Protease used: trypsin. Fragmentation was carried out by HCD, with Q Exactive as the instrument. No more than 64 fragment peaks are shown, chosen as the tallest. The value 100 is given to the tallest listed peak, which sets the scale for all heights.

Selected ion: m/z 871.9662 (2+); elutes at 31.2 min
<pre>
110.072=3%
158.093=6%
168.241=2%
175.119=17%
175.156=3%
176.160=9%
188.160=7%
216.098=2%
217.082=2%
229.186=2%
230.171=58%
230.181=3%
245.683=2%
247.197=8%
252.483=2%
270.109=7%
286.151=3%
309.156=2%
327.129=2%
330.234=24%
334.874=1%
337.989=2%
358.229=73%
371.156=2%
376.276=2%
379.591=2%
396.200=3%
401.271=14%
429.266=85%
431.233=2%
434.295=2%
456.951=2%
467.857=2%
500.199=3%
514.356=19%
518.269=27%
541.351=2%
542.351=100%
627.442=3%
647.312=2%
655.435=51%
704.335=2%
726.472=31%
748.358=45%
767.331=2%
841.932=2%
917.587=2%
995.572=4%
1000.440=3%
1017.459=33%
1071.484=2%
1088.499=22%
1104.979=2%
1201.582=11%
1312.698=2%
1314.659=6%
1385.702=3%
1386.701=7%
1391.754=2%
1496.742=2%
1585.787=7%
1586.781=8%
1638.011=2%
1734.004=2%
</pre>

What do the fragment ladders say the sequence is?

The uncharged mass of the precursor at m/z 871.9662 (2+) is 1741.918 Da.

From a start of water plus a proton (19.018), the y ions read from the C-terminal end:
y1 175.119: +156.101 = R
y3 431.233: +256.114 = a gap consistent with Q + Q
y4 518.269: +87.036 = S
y5 647.312: +129.043 = E
y6 748.358: +101.046 = T
y(n) 1017.459: +269.101 = unidentified residues
y(n) 1088.499: +71.040 = A
y(n) 1201.582: +113.083 = L/I
y(n) 1314.659: +113.077 = L/I
y(n) 1385.702: +71.043 = A
Step from the final y ion to the whole peptide (MH+): 357.22 = Q with the terminal +229.16

b series read N-terminus first; origin at a proton (1.007):
b1 358.229: +357.222 = Q with the terminal +229.16
b2 429.266: +71.037 = A
b3 542.351: +113.085 = L/I
b4 655.435: +113.084 = L/I
b5 726.472: +71.037 = A
b(n) 995.572: +269.100 = unidentified residues
b(n) 1312.698: +317.126 = maybe M + W; order not shown
Last b -> MH+ - H2O (whole peptide): 412.22 = unidentified residues

Sequence with mass gaps: [TMT6plex]-QALLA[269.100 Da]TES[256.114 Da]R. Each L may be isoleucine.

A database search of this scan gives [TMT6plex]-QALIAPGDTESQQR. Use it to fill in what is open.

PGD accounts for the 269.100 gap (calc. 269.101).
QQ accounts for the 256.114 gap (calc. 256.117).
Its calculated mass is 1741.916 Da, and the precursor gives 1741.918.

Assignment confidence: high, 99%
Peak annotations: {"y1 +R": 175.119, "y3 +QQ": 431.233, "y4 +S": 518.269, "y5 +E": 647.312, "y6 +T": 748.358, "y9 +PGD": 1017.459, "y10 +A": 1088.499, "y11 +I": 1201.582, "y12 +L": 1314.659, "y13 +A": 1385.702, "b1 +[TMT6plex]-Q": 358.229, "b2 +A": 429.266, "b3 +L": 542.351, "b4 +I": 655.435, "b5 +A": 726.472, "b8 +PGD": 995.572, "b11 +TES": 1312.698, "y1-17": 158.093, "y2-17": 286.151, "y9-17": 1000.440, "a1": 330.234, "a2": 401.271, "a3": 514.356, "a4": 627.442, "internal SQ": 216.098, "internal DT": 217.082, "internal PGD": 270.109, "internal PGDT": 371.156, "internal PGDTE": 500.199, "cleaved tag": 230.171}